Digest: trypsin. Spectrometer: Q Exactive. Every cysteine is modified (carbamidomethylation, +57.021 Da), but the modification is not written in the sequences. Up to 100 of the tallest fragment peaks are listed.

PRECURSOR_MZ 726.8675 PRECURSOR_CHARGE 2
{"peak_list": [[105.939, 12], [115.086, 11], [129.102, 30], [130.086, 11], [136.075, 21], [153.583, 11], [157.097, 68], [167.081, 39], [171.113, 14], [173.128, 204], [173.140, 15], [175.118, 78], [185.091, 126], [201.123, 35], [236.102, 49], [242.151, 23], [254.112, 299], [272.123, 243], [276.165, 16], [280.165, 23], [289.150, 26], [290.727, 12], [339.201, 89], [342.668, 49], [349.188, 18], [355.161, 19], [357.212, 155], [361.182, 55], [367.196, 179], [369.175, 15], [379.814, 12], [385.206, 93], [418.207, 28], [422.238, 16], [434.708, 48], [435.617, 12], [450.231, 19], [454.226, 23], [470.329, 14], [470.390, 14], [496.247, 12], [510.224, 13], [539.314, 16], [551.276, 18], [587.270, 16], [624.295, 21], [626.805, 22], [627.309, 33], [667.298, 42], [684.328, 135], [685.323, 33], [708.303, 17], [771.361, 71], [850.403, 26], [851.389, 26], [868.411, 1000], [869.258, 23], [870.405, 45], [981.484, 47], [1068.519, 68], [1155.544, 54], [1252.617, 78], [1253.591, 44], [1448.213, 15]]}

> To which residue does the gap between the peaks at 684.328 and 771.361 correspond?
The residue mass of serine (S) is 87.032, which matches the gap of 87.033.

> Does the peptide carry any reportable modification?
No modification to report.

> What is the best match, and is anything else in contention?
SIPSSLPSPPEGER
Reliability: high

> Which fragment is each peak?
y8+ (868.411) | internal-PSS-H2O (254.112) | internal-PSS (272.123) | a2+ (173.128) | b4-H2O+ (367.196) | a4+ (357.212) | y6+ (684.328) | internal-PS (185.091) | b4+ (385.206) | y1+ (175.118) | y12+ (1252.617) | y7+ (771.361) | y10+ (1068.519) | internal-PS-CO (157.097) | y3+ (361.182) | y11+ (1155.544) | y8++ (434.708) | y9+ (981.484) | y6-NH3+ (667.298) | internal-PS-H2O (167.081) | b2+ (201.123) | y12++ M+1 (627.309) | y8-NH3+ (851.389) | y8-H2O+ (850.403) | b3-H2O+ (280.165) | b5-H2O+ (454.226) | y12++ (626.805) | y5+ (587.270)